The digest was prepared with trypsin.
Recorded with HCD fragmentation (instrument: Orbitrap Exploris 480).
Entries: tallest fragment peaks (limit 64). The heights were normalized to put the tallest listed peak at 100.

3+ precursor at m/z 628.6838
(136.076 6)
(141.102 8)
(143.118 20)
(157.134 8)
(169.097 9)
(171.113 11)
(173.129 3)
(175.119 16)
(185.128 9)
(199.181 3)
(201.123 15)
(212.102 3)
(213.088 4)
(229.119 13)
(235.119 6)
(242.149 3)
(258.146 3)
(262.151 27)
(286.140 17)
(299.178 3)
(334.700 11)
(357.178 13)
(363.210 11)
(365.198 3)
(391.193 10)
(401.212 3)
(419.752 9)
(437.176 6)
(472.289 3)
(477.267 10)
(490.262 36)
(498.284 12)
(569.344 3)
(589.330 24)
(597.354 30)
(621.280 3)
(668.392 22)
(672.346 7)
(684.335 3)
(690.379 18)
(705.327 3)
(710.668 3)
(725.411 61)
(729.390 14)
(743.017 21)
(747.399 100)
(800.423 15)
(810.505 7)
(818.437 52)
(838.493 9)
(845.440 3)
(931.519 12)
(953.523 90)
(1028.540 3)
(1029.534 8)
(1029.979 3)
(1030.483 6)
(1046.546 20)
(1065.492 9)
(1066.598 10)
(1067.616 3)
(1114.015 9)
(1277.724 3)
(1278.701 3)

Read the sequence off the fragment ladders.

Since the precursor at m/z 628.6838 has charge 3+, its neutral mass is 1883.030 Da.

For the y series, read from the C-terminus and start from water plus a proton (19.018):
y1 175.119: +156.101 = R
y2 262.151: +87.032 = S
y3 391.193: +129.042 = E
y4 490.262: +99.069 = V
y5 589.330: +99.068 = V
y6 690.379: +101.049 = T
y7 747.399: +57.020 = G
y8 818.437: +71.038 = A
y9 931.519: +113.082 = L/I
y10 1046.546: +115.027 = D
Gap from the last y ion to MH+: 837.49 = residues left unassigned

In the b series, reading runs from the N-terminus and begins at a proton (1.007):
b ion 498.284: +497.277 = residues left unassigned
b ion 597.354: +99.070 = V
b ion 668.392: +71.038 = A
b ion 725.411: +57.019 = G
b ion 838.493: +113.082 = L/I
b ion 953.523: +115.030 = D
b ion 1066.598: +113.075 = L/I

What the steps support is [497.277 Da]VAGLDLAGTVVESR; they leave the rest open. Each L may be isoleucine.

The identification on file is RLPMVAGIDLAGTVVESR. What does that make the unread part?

- RLPM: calculated 497.278, observed 497.277
Total: 1883.030 Da calculated, 1883.030 Da from the precursor.

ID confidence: 0.99
Ions assigned: 175.119 y1, 262.151 y2, 391.193 y3, 490.262 y4, 589.330 y5, 690.379 y6, 747.399 y7, 818.437 y8, 931.519 y9, 1046.546 y10, 498.284 b4, 597.354 b5, 299.178 b5²⁺, 668.392 b6, 334.700 b6²⁺, 725.411 b7, 363.210 b7²⁺, 838.493 b8, 419.752 b8²⁺, 953.523 b9, 477.267 b9²⁺, 1066.598 b10, 729.390 y7-H2O, 365.198 y7-H2O²⁺, 800.423 y8-H2O, 401.212 y8-NH3²⁺, 1028.540 y10-H2O, 810.505 a8, 143.118 VA-CO internal, 157.134 LA-CO internal, 171.113 VA internal, 173.129 TV-CO internal, 185.128 LA internal, 201.123 TV internal, 229.119 ID internal, 242.149 AGI internal, 258.146 GTV internal, 286.140 GID internal, 357.178 AGID internal